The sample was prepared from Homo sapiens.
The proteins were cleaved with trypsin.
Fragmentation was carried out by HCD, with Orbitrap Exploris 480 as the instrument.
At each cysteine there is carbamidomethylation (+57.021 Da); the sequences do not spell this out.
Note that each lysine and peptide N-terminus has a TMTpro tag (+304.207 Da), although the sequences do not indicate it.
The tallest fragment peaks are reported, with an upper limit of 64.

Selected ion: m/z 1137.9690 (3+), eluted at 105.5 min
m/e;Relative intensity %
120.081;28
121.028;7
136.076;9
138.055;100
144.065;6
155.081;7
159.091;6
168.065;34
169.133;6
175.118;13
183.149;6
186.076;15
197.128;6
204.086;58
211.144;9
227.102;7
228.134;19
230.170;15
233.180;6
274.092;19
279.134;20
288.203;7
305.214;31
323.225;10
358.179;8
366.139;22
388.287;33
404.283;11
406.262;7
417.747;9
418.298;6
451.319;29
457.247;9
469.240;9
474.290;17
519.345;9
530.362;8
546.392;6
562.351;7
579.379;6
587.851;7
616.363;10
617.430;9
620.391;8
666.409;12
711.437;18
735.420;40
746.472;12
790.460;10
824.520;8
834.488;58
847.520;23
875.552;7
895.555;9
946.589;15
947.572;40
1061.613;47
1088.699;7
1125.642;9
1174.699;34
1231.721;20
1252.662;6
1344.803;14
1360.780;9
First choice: TITDVINIGIGGSDLGPLM[Oxidation]VTEALKPY, moderate, 75% / TITDVINIGIGGSDLGP[Oxidation]LMVTEALKPY, very low, 25%
Species: Homo sapiens | Observed mass: 3410.885 Da
Interpreted peaks under the best match: 834.488 = b5; 1061.613 = b7; 947.572 = b6; 735.420 = b4; 1174.699 = b8; 305.214 = cleaved tag; 1231.721 = b9; 279.134 = y2; 228.134 = int. GIG; 711.437 = y3; 1344.803 = b10; 746.472 = int. EALK; 1125.642 = y7; 136.076 = Imm-Y; 895.555 = y5; 457.247 = int. PLM[Oxidation]V; 519.345 = b2; 617.430 = int. ALK; 358.179 = int. PLM[Oxidation]; 620.391 = b3; 824.520 = y4; 406.262 = b1